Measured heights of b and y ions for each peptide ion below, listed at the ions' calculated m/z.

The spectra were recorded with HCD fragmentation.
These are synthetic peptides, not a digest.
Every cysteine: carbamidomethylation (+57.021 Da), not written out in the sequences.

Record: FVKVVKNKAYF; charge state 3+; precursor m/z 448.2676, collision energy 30
166.086/100 "y1"
247.144/17 "b2"
329.150/19 "y2"
375.239/5 "b3"
385.713/3 "y6²⁺"
435.248/4 "y7²⁺"
472.308/3 "b8²⁺"
474.307/19 "b4"
484.782/8 "y8²⁺"
507.827/12 "b9²⁺"
528.282/7 "y4"
548.829/60 "y9²⁺"
573.376/8 "b5"
598.364/37 "y10²⁺"
642.325/16 "y5"
770.420/12 "y6"
869.488/10 "y7"
968.556/8 "y8"

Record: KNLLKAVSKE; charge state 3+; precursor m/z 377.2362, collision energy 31
148.060/50 "y1"
243.145/10 "b2"
276.155/35 "y2"
299.208/10 "b5²⁺"
331.198/10 "y6²⁺"
356.229/25 "b3"
363.187/100 "y3"
444.282/5 "y8²⁺"
462.256/40 "y4"
469.313/30 "b4"
501.303/25 "y9²⁺"
533.293/65 "y5"
597.408/5 "b5"
661.388/25 "y6"
774.472/15 "y7"

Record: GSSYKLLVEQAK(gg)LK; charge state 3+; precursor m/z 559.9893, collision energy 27
145.061/17 "b2"
147.113/25 "y1"
260.197/18 "y2"
351.219/8 "y5²⁺"
489.269/17 "b9²⁺"
502.335/51 "y3"
573.372/92 "y4"
636.335/32 "b6"
642.406/11 "y10²⁺"
701.430/73 "y5"
723.938/12 "y11²⁺"
749.419/100 "b7"
767.454/71 "y12²⁺"
830.473/77 "y6"
848.488/62 "b8"
929.541/21 "y7"
977.530/27 "b9"

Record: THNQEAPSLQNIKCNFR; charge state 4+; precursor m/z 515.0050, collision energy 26
239.114/4 "b2"
305.633/11 "b5²⁺"
341.151/6 "b6²⁺"
353.157/2 "b3"
459.575/41 "y11³⁺"
476.245/1 "y7²⁺"
481.215/10 "b4"
540.274/3 "y8²⁺"
596.261/3 "y4"
596.816/6 "y9²⁺"
610.258/22 "b5"
640.332/15 "y10²⁺"
681.295/11 "b6"
688.859/100 "y11²⁺"
724.356/8 "y5"
951.483/2 "y7"
1079.542/1 "y8"